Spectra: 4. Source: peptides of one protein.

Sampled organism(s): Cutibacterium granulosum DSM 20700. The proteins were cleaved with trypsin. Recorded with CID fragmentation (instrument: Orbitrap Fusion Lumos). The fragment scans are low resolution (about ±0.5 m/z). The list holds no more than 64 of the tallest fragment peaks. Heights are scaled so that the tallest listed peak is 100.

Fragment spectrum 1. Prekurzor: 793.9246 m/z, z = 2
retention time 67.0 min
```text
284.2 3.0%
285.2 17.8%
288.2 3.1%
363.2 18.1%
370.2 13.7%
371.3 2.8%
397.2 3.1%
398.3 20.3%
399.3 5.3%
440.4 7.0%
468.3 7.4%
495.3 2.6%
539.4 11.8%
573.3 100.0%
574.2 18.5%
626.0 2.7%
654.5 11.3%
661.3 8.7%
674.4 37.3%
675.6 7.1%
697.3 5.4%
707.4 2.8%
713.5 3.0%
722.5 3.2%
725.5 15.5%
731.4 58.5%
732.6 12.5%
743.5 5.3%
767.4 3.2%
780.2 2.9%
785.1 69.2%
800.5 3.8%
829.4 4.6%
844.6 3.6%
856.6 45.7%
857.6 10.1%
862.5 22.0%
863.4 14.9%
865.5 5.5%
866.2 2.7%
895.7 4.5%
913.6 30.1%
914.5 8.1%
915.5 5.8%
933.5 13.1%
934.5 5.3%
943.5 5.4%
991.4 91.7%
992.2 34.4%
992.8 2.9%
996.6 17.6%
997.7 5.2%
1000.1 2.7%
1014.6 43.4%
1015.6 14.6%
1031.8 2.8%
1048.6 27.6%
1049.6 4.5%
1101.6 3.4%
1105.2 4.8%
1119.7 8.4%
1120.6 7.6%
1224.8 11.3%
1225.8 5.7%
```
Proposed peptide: VLAALADAMGTPLGMR
Match probability: 99%
Peaks accounted for: b3 at 284.2, y2-H2O at 288.2, y3 at 363.2, a5 at 440.4, b5 at 468.3, b6 at 539.4, y5 at 573.3, y5 iso1 at 574.2, b7 at 654.5, y6 at 674.4, y6 iso1 at 675.6, y7-H2O at 713.5, b8 at 725.5, y7 at 731.4, y7 iso1 at 732.6, precursor-H2O++ at 785.1, y8-H2O at 844.6, b9 at 856.6, b9 iso1 at 857.6, y8 at 862.5, y8 iso1 at 863.4, b10 at 913.6, b10 iso1 at 914.5, y9 at 933.5, y9 iso1 at 934.5, b11-H2O at 996.6, b11-H2O iso1 at 997.7, b11 at 1014.6, b11 iso1 at 1015.6, y10 at 1048.6, y10 iso1 at 1049.6, y11-H2O at 1101.6, y11 at 1119.7, b13 at 1224.8, b13 iso1 at 1225.8

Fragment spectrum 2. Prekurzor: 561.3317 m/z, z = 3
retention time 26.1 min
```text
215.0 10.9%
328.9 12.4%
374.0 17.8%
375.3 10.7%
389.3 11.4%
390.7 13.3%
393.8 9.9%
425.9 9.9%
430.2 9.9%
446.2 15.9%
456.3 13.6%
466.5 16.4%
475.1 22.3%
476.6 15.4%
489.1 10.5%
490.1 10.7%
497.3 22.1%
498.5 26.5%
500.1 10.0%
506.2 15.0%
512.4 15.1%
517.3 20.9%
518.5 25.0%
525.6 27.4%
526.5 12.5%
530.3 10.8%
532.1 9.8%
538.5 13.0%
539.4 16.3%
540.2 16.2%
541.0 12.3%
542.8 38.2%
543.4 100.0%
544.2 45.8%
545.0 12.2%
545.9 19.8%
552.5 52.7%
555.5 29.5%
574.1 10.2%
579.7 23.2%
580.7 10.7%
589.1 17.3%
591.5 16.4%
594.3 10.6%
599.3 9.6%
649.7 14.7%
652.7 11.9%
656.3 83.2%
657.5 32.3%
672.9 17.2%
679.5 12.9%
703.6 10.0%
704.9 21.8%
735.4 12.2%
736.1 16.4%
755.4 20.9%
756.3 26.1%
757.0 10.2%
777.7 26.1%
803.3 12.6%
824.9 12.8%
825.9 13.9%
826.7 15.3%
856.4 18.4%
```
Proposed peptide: KM(ox)KLPVLTVGSHLSR
Match probability: 99%
Peaks accounted for: y3 at 375.3, y4 at 512.4, b4 at 517.3, b10++ at 542.8, precursor-H2O+++ at 555.5, y5 at 599.3, y6 at 656.3, y6 iso1 at 657.5, y7 at 755.4, y14++ at 777.7, y8 at 856.4

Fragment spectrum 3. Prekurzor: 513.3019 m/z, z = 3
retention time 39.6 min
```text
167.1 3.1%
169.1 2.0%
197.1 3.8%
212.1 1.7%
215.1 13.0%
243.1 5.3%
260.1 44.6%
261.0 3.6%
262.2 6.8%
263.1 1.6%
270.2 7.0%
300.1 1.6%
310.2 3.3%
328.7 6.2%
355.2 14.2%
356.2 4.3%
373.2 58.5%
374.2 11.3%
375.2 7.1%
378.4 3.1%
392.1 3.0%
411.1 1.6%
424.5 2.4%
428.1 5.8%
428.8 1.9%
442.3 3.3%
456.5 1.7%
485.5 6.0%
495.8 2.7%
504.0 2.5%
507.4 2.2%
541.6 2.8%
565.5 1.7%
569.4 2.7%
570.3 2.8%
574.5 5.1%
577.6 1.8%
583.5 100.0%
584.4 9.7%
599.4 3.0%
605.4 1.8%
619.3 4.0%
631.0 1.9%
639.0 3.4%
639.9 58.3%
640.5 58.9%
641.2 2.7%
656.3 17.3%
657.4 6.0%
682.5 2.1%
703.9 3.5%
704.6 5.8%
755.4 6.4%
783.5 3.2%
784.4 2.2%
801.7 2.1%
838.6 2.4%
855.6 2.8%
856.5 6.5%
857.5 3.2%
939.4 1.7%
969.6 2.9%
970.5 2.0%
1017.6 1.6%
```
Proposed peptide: MKLPVLTVGSHLSR
Match probability: 99%
Peaks accounted for: b2-NH3 at 243.1, b2 at 260.1, y2 at 262.2, y6++ at 328.7, b3-H2O at 355.2, b3 at 373.2, b3 iso1 at 374.2, y7++ at 378.4, b5 at 569.4, y11++ at 583.5, y5 at 599.4, b12++ at 639.0, y12++ at 639.9, y6 at 656.3, y6 iso1 at 657.4, y13++ at 703.9, y7 at 755.4, b7 at 783.5, y8 at 856.5, y8 iso1 at 857.5, y9 at 969.6, y9 iso1 at 970.5

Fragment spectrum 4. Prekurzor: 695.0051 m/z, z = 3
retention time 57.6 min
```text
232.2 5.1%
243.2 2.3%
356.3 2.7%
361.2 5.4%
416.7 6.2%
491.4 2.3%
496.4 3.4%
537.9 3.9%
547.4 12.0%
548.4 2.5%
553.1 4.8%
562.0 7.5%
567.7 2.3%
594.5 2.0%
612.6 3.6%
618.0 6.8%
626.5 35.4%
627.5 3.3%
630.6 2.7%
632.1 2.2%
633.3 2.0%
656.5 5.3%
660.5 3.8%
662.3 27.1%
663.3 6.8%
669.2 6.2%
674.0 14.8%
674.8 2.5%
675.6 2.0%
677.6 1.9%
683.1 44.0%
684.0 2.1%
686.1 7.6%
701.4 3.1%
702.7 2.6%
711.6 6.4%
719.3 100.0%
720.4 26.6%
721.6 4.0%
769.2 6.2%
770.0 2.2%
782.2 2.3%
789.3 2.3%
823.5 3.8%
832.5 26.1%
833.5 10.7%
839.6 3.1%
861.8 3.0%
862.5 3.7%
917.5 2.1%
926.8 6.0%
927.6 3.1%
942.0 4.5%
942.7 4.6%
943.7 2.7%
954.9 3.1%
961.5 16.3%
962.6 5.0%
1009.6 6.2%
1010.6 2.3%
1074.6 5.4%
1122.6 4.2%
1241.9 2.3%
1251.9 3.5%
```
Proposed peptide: TVSQAHQAWLELGDWEGR
Match probability: 99%
Peaks accounted for: y2 at 232.2, y3 at 361.2, y7++ at 416.7, y9++ at 537.9, y4 at 547.4, y4 iso1 at 548.4, b10++ at 562.0, b11++ at 626.5, y5 at 662.3, y5 iso1 at 663.3, b12-H2O++ at 674.0, b12++ at 683.1, y6-H2O at 701.4, b13++ at 711.6, y6 at 719.3, y6 iso1 at 720.4, b8 at 823.5, y7 at 832.5, y7 iso1 at 833.5, y16++ at 942.0, y8 at 961.5, y8 iso1 at 962.6, b9 at 1009.6, b9 iso1 at 1010.6, y9 at 1074.6, b10 at 1122.6

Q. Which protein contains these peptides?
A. NADH dehydrogenase subunit G (H641_05913, U1GDW7).

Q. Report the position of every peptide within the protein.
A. KMKLPVLTVGSHLSR (27-41), MKLPVLTVGSHLSR (28-41), VLAALADAMGTPLGMR (255-270), TVSQAHQAWLELGDWEGR (271-288).

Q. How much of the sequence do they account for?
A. 49 of 412 amino acid residues (12%).